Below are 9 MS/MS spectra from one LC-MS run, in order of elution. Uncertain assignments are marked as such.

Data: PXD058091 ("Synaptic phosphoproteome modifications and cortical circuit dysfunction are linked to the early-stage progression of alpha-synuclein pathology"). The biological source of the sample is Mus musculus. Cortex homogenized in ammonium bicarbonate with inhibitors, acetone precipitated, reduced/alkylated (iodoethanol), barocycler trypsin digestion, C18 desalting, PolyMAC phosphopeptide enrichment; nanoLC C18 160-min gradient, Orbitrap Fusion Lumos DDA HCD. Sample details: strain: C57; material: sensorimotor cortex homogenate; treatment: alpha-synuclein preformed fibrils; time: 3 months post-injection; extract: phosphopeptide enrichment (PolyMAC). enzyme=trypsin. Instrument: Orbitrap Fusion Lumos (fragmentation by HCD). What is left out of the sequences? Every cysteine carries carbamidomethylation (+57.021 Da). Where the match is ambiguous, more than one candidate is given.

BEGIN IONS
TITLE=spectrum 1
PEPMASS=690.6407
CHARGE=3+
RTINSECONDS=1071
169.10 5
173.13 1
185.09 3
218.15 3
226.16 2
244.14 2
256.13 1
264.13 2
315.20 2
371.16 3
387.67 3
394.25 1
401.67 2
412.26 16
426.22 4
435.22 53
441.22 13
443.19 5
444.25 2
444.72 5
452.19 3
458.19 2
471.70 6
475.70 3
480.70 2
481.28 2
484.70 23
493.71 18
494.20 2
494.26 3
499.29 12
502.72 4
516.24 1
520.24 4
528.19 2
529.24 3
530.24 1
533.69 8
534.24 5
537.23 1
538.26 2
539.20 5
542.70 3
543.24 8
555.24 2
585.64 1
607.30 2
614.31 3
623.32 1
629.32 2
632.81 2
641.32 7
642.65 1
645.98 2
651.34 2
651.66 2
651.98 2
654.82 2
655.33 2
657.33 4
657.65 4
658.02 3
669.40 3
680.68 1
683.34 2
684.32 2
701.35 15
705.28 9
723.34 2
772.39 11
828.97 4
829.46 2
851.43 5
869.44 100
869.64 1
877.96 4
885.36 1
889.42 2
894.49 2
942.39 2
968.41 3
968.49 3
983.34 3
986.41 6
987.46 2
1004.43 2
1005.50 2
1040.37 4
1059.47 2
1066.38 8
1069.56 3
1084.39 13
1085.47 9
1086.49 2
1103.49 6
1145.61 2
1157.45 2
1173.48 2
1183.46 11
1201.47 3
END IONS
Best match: RSS[Phospho]QPS[Phospho]PTTVPASDSPPAK (prob. 85%); else RS[Phospho]SQPS[Phospho]PTTVPASDSPPAK (prob. 15%)
Formula: C80H134N24O36P2
Bond coverage: 11 of 18
Stretches of unproven order: R1-S2, S3-Q4, P5-T8, T9-V10, A18-K19
Peaks accounted for, assuming the first:
y2 218.15
y3 315.20
y4 412.26
y5 499.29
y6 614.31
y7 701.35
y8 772.39
y9 869.44
y9^2 435.22
y11 1069.56
b2 244.14
b4 539.20
b10 1201.47
y4-18 394.25
y5-18 481.28
y7-18 683.34
y7-17 684.32
y9-18 851.43
y9-18^2 426.22
b4-98 441.22
b6-98 705.28
b7-98^2 401.67
b8-18 983.34
b8-98^2 452.19
b9-98 1004.43
b9-18 1084.39
b9-98^2 502.72
b9-18^2 542.70
b10-98 1103.49
b10-18 1183.46
a10 1173.48
int PA 169.10
int SP 185.09
int PAS 256.13
int PASD 371.16
int PASDS 458.19
int PASDSP 555.24

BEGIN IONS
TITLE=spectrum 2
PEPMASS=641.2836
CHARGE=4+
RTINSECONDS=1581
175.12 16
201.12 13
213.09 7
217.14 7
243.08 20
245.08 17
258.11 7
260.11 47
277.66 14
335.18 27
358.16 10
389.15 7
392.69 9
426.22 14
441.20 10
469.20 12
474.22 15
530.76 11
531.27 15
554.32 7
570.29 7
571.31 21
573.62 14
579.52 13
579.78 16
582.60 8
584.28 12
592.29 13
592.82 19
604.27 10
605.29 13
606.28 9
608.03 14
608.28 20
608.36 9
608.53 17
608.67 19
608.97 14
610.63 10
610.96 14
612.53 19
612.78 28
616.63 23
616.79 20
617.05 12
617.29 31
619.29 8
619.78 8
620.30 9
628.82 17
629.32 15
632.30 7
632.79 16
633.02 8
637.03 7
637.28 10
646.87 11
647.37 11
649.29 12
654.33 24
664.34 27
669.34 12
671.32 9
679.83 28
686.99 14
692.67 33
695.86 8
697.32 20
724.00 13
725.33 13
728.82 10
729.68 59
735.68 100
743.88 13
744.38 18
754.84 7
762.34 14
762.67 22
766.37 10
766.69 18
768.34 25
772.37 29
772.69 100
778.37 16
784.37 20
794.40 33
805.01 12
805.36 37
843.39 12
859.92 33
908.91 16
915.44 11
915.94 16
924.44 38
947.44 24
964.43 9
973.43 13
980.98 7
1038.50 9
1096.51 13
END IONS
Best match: MQEDIEMTKTQS[Phospho]IYDDKNHR (prob. 75%); else MQEDIEMTKT[Phospho]QSIYDDKNHR (prob. 25%)
Peaks accounted for, assuming the first:
y1 175.12
y3 426.22
y4 554.32
y4^2 277.66
y5 669.34
y5^2 335.18
y6 784.37
y6^2 392.69
y7 947.44
y7^2 474.22
y8^2 530.76
y11^2 728.82
y13^2 843.39
y14^2 908.91
y14^3 606.28
y15^2 973.43
y15^3 649.29
y16^3 686.99
y17^3 725.33
y18^3 768.34
b2 260.11
b3 389.15
b10^2 604.27
y6-18 766.37
y11-98^2 679.83
y12-98^2 743.88
y13-98^2 794.40
y14-98^2 859.92
y15-98^2 924.44
y15-18^2 964.43
y16-98^2 980.98
y17-98^2 1038.50
b2-17 243.08
p-98^4 616.79
p-17^4 637.03
int EDI 358.16
p-17^4 iso1 637.28
y12-98^2 iso1 744.38

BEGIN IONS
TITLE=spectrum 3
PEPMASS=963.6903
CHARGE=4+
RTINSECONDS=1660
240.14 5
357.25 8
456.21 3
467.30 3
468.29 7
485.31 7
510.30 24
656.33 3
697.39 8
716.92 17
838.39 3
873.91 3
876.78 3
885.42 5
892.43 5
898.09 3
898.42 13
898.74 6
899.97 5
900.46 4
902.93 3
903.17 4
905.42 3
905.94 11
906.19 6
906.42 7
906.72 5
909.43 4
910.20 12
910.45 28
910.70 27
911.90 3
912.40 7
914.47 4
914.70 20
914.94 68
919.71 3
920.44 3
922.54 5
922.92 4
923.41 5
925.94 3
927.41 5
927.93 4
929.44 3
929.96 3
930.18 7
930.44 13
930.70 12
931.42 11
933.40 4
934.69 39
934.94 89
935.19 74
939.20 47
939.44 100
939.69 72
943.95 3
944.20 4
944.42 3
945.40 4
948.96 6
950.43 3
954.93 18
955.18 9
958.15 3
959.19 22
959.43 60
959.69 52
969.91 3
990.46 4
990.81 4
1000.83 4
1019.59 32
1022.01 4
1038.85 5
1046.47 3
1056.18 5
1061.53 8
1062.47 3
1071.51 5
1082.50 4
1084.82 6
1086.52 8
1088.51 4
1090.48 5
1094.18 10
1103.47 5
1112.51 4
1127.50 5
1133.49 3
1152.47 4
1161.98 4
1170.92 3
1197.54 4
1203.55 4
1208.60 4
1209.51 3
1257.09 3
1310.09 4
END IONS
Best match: ESEKS[Phospho]LENETLNKEEDCHS[Phospho]PTSKPPKPDQPLK (prob. 35%); else ES[Phospho]EKSLENETLNKEEDCHS[Phospho]PTSKPPKPDQPLK (prob. 25%); else ESEKSLENET[Phospho]LNKEEDCHS[Phospho]PTSKPPKPDQPLK (prob. 25%); else other (prob. 15%)
Peaks accounted for, assuming the first:
y3 357.25
y4 485.31
y6 697.39
y8 922.54
y9 1019.59
y9^2 510.30
y13^2 716.92
y16^2 948.96
y23^3 909.43
y25^3 990.46
y31^4 931.42
y4-18 467.30
y4-17 468.29
y16-98^2 899.97
y18-98^2 1022.01
y19-98^2 1086.52
b4-18 456.21
b6-98 656.33
b15-18^2 911.90
b15-17^2 912.40
b16-17^2 969.91
p-98^4 939.20
p-18^4 959.19
p-17^4 959.43
p-98^4 iso1 939.44
p-98^4 iso2 939.69
p-17^4 iso1 959.69

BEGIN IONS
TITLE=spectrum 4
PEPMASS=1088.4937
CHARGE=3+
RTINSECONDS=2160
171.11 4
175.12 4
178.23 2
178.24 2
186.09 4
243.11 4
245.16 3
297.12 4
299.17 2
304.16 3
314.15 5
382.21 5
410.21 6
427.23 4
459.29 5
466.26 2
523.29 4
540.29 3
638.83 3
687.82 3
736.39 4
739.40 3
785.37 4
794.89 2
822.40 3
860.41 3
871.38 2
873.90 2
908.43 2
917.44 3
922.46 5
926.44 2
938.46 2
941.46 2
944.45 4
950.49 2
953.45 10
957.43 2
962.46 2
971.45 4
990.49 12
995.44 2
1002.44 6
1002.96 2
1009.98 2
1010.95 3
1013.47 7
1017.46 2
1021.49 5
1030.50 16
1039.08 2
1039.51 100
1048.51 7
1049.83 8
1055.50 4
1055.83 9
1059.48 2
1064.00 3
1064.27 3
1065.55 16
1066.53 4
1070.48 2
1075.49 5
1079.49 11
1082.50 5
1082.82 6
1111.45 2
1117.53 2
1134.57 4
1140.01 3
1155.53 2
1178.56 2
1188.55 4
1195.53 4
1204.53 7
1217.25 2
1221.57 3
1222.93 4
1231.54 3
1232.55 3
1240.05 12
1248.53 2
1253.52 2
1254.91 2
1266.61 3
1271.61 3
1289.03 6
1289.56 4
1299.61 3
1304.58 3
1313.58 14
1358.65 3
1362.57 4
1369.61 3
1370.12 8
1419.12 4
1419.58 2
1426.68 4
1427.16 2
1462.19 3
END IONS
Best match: QNALLFAEEEDGEAGAEDKRS[Phospho]QEEAPGHR (prob. 90%)
Formula: C131H204N41O55P
Bond coverage: 11 of 28
Stretches of unproven order: Q1-N2, E8-D11, G12-A14, G15-D18, K19-A25, P26-H28
Peaks accounted for:
y1 175.12
y4 466.26
y11^2 687.82
y15^2 873.90
y18^2 1002.44
y22^2 1253.52
y23^2 1289.03
y24^2 1362.57
y25^2 1419.12
b2 243.11
b3 314.15
b4 427.23
y11-98^2 638.83
y16-98^2 860.41
y18-98^2 953.45
y19-98^2 1010.95
y20-98^2 1075.49
y21-98^2 1140.01
y22-98^2 1204.53
y23-98^2 1240.05
y24-98^2 1313.58
y25-98^2 1370.12
y26-98^2 1426.68
y27-98^2 1462.19
b3-17 297.12
b4-17 410.21
b5-17 523.29
b12-18 1299.61
p-98^3 1055.83
p-18^3 1082.50
p-17^3 1082.82
int NAL 299.17

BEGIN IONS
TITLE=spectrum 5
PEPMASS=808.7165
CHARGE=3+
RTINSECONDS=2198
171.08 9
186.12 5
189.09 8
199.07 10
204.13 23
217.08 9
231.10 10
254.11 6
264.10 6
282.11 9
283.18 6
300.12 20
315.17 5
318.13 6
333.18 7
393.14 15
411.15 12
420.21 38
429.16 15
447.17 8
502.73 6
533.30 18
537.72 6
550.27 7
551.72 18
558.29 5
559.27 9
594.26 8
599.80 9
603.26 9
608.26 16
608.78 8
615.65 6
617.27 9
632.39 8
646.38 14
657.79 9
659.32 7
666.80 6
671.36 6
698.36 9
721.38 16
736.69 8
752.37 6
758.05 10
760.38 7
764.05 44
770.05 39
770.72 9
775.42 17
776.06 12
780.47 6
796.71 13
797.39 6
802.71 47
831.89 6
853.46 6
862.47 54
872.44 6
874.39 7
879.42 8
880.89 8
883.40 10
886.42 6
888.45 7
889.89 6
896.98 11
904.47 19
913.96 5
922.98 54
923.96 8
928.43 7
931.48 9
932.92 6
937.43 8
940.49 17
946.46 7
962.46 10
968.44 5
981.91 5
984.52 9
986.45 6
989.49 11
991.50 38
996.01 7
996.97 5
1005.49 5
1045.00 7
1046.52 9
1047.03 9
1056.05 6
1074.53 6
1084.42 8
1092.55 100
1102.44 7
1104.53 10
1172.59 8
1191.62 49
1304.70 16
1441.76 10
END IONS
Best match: ESTESS[Phospho]PGKHLVTSEELISEGK (prob. 98%)
Formula: C98H163N26O43P
Bond coverage: 16 of 21
Stretches of unproven order: E1-S2, S5-S6, P7-K9, G21-K22
Peaks accounted for:
y2 204.13
y3 333.18
y4 420.21
y5 533.30
y6 646.38
y7 775.42
y8 904.47
y9 991.50
y10 1092.55
y11 1191.62
y12 1304.70
y13 1441.76
y13^2 721.38
y16^2 862.47
y18^2 989.49
y20^2 1104.53
y20^3 736.69
b2 217.08
b3 318.13
b4 447.17
b11^2 617.27
b12^2 666.80
b16^2 889.89
y2-18 186.12
y3-18 315.17
y10-18 1074.53
y16-18^2 853.46
y17-98^2 896.98
y18-98^2 940.49
y19-18^2 1045.00
b2-18 199.07
b3-18 300.12
b4-18 429.16
b10-18^2 551.72
b11-18^2 608.26
b12-18^2 657.79
a2 189.09
p-98^3 776.06
p-18^3 802.71
int TE 231.10
int PGK 283.18
int PGKHLV 632.39

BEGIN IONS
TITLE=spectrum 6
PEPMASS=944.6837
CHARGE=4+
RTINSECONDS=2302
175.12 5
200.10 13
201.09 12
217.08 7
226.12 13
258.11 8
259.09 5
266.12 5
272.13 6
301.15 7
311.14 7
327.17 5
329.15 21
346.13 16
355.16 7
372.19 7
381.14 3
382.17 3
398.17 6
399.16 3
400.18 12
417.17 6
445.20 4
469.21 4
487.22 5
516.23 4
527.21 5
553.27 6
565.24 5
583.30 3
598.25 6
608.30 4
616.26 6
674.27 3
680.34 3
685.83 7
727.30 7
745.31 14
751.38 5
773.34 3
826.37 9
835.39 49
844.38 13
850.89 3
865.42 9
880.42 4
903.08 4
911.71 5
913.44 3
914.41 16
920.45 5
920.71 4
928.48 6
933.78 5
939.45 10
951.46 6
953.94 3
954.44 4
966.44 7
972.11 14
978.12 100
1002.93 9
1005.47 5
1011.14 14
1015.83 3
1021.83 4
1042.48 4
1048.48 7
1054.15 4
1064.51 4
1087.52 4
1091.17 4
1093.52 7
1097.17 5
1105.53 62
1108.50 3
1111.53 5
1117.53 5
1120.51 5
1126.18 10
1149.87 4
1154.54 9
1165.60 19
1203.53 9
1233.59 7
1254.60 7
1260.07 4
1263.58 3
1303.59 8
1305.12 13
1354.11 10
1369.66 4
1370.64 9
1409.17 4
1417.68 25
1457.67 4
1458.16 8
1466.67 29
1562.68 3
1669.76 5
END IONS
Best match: AGAEASEEVPQTSLSSARPGT[Phospho]PSDHQPQEATQFER (prob. 90%)
Formula: C153H240N47O63P
Bond coverage: 21 of 34
Stretches of unproven order: A1-A3, P10-Q11, S15-R18, P19-T21, P22-D24, P27-Q28, T31-Q32, F33-E34
Peaks accounted for:
y1 175.12
y3^2 226.12
y5 680.34
y6 751.38
y7 880.42
y9 1105.53
y9^2 553.27
y10 1233.59
y11^2 685.83
y14 1669.76
y14^2 835.39
y17^2 1002.93
y22^2 1260.07
y23^2 1303.59
y24^2 1354.11
y24^3 903.08
y26^2 1466.67
y26^3 978.12
y27^3 1011.14
y28^3 1054.15
y29^3 1097.17
y30^3 1126.18
y31^3 1149.87
b3 200.10
b4 329.15
b5 400.18
b6 487.22
b7 616.26
b8 745.31
b9 844.38
b14 1370.64
b24^2 1203.53
y9-18 1087.52
y10-18^2 608.30
y17-98^2 953.94
y23-98^2 1254.60
y24-98^2 1305.12
y26-98^2 1417.68
y26-17^2 1458.16
b4-18 311.14
b5-18 382.17
b6-18 469.21
b7-18 598.25
b8-18 727.30
b9-18 826.37
b24-98^2 1154.54
a4 301.15
a5 372.19
int AE 201.09
int SE 217.08
int QE 258.11
int EE 259.09
int AEA 272.13
int PQT 327.17
int SEE 346.13
int PQE 355.16
int EASE 417.17
int SEEV 445.20
int PSDHQ 565.24
y17-98^2 iso1 954.44

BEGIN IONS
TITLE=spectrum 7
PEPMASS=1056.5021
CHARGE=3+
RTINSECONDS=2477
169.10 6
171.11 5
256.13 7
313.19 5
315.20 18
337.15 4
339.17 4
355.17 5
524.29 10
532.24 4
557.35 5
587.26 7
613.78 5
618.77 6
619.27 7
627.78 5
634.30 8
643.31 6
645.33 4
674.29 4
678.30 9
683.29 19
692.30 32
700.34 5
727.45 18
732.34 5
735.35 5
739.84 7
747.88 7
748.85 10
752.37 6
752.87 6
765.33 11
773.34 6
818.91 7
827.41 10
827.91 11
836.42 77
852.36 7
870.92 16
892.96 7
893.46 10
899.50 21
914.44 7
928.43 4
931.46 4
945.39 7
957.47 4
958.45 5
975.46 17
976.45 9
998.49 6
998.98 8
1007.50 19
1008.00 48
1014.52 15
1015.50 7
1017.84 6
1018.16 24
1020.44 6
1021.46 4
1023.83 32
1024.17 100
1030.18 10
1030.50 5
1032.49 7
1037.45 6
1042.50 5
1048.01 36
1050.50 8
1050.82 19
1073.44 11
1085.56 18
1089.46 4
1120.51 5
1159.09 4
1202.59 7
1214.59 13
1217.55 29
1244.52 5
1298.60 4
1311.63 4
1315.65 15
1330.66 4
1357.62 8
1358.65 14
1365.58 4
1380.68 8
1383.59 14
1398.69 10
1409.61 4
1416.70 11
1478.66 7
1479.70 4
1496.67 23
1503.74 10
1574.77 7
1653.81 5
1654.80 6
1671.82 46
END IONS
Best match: T[Phospho]PSSPSKSPASFEIPASTTEADGDGLNKPAK (prob. 45%); else TPSS[Phospho]PSKSPASFEIPASTTEADGDGLNKPAK (prob. 35%); else TPS[Phospho]SPSKSPASFEIPASTTEADGDGLNKPAK (prob. 10%); else TPSSPSKS[Phospho]PASFEIPASTTEADGDGLNKPAK (prob. 5%)
Peaks accounted for, assuming the first:
y3 315.20
y5 557.35
y7 727.45
y9 899.50
y10 1014.52
y11 1085.56
y12 1214.59
y13 1315.65
y14 1416.70
y15 1503.74
y15^2 752.37
y16 1574.77
y17 1671.82
y17^2 836.42
y18^2 892.96
y19^2 957.47
b7 765.33
b8 852.36
b10 1020.44
b12^2 627.78
b13 1383.59
b13^2 692.30
b14 1496.67
b14^2 748.85
y14-17^2 700.34
y17-17 1654.80
y17-17^2 827.91
b4-98 355.17
b11-18 1089.46
b12-18^2 618.77
b12-17^2 619.27
b13-18 1365.58
b13-98^2 643.31
b13-18^2 683.29
b14-98 1398.69
b14-18 1478.66
b14-18^2 739.84
b17-98 1653.81
b17-98^2 827.41
p-98^3 1023.83
p-18^3 1050.50
p-17^3 1050.82
int PA 169.10
int GL 171.11
int SPA 256.13
int PSK 313.19
int PASFE 532.24
int PASFEI 645.33
y15^2 iso1 752.87
y18^2 iso1 893.46
p-98^3 iso1 1024.17

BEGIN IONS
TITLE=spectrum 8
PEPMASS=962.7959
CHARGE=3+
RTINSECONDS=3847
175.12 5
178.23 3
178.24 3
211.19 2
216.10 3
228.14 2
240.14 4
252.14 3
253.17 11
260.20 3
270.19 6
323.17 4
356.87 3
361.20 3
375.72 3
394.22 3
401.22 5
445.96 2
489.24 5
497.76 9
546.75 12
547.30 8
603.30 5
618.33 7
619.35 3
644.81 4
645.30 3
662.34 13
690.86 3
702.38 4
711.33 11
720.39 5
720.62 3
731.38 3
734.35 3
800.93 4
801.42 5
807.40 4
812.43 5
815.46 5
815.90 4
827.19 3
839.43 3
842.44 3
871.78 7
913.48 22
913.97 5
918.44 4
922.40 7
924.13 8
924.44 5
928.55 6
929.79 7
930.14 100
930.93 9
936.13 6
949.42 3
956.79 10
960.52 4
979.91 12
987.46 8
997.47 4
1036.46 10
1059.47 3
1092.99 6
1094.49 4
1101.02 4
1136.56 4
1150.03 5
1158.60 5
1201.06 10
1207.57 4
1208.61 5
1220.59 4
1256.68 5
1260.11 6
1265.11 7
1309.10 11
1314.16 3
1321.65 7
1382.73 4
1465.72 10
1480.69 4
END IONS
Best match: LRPS[Phospho]RSAEDLTDGSYDDILNAEQLK (prob. 55%); else LRPSRS[Phospho]AEDLTDGSYDDILNAEQLK (prob. 45%)
Peaks accounted for, assuming the first:
y2 260.20
y6 702.38
y7 815.46
y8 928.55
y10 1158.60
y11 1321.65
y13 1465.72
y23^2 1309.10
b2 270.19
b8^2 489.24
b9^2 546.75
b10^2 603.30
b12^2 711.33
b16^2 922.40
b17^2 979.91
b18^2 1036.46
b19^2 1092.99
b20^2 1150.03
y23-98^2 1260.11
b2-17 253.17
b3-18^2 175.12
b7-98^2 375.72
b9-98^2 497.76
b11-18^2 644.81
b11-17^2 645.30
b12-98^2 662.34
b13-98^2 690.86
b15-98^2 815.90
b17-98^2 930.93
b18-98^2 987.46
b20-98^2 1101.02
b21-98^2 1136.56
b22-98^2 1201.06
b23-98^2 1265.11
p-98^3 930.14
p-18^3 956.79
int LN 228.14

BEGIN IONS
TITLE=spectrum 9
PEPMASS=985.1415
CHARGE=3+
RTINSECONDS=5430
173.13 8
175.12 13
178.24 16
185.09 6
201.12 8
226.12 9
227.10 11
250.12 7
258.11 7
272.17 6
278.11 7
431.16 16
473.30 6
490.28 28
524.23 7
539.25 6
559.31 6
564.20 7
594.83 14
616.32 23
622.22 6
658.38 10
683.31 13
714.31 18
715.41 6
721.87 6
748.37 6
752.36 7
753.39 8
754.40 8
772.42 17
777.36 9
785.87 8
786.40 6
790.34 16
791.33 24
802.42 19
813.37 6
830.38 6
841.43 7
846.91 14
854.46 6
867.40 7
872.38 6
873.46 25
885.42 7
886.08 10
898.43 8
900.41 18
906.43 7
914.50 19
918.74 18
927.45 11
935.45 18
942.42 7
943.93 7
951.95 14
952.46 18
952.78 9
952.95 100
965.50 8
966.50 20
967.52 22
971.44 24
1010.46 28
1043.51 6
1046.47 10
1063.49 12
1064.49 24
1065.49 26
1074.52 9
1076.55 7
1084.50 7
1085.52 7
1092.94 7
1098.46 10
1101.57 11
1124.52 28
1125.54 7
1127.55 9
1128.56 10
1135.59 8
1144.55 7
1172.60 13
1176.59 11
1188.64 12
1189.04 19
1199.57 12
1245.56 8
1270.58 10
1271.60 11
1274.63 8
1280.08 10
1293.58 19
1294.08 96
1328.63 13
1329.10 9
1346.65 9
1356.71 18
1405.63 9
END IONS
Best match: SKTDLLNPEEAEDQLADIASVGS[Phospho]PFAR (prob. 99%)
Formula: C123H198N33O49P
Bond coverage: 13 of 26
Stretches of unproven order: S1-L6, P8-E10, A11-Q14, G22-S23, P24-A26
Peaks accounted for:
y1 175.12
y4 490.28
y6 714.31
y7 813.37
y8 900.41
y9 971.44
y11 1199.57
y12 1270.58
b6 658.38
b7 772.42
b10 1127.55
b14^2 785.87
b17^2 935.45
y5-98 559.31
y6-98 616.32
y7-98 715.41
y8-98 802.42
y9-98 873.46
y11-98 1101.57
y12-98 1172.60
b7-18 754.40
b14-17^2 777.36
p-98^3 952.46
b10 iso1 1128.56